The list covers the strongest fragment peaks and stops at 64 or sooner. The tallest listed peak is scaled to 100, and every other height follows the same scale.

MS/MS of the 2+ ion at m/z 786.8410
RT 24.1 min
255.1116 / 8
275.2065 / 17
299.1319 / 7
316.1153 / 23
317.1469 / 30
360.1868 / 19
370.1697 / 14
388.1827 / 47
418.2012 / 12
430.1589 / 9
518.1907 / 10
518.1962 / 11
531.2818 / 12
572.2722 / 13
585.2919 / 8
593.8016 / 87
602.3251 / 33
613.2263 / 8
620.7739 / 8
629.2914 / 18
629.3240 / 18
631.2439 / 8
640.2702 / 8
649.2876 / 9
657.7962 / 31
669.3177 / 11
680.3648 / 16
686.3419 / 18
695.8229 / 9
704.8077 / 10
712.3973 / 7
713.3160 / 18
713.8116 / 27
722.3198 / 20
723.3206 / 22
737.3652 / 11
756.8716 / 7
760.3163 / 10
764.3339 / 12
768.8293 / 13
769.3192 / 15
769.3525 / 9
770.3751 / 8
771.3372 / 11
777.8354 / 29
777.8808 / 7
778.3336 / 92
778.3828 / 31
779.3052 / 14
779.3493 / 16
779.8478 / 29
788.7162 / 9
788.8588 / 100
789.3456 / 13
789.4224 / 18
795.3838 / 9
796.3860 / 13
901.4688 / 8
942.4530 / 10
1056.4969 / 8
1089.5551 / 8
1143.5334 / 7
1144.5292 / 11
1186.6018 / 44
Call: (+42.01)-SEGNSNFDEFEKK
Estimated confidence: secure, 99%
Modifications: acetylation on the N-terminus
Share of listed intensity explained: 32%
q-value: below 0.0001
Neutral mass: 1571.667 Da
Residues whose order the peaks leave open: E9-E11
Annotation:
y2 +KK: 275.2065
y5 +EFE: 680.3648
y6 +D: 795.3838
y7 +F: 942.4530
y8 +N: 1056.4969
y9 +S: 1143.5334
y9(2+): 572.2722
y10(2+) +N: 629.2914
y11(2+) +G: 657.7962
y12(2+) +E: 722.3198
b3 +(+42.01)-SEG: 316.1153
b4 +N: 430.1589
b6 +SN: 631.2439
y10-NH3(2+): 620.7739
y11-NH3(2+): 649.2876
y12-H2O(2+): 713.3160
y12-NH3(2+): 713.8116
b6-H2O: 613.2263
prec-H2O(2+): 777.8354
prec-NH3(2+): 778.3336
Likely also present: TTNAPTSDALALENR (2+), giving b3 317.1469, b4 388.1827, y5 602.3251, y8 901.4688, y10 1089.5551, y11 1186.6018

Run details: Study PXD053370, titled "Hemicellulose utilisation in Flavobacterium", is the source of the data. Derived from Flavobacterium sp. F52. The sample: strain: DSM2064 (UW101); material: whole cells; medium: minimal A medium with xyloglucan. Protease: trypsin. Instrument of acquisition: Orbitrap Fusion.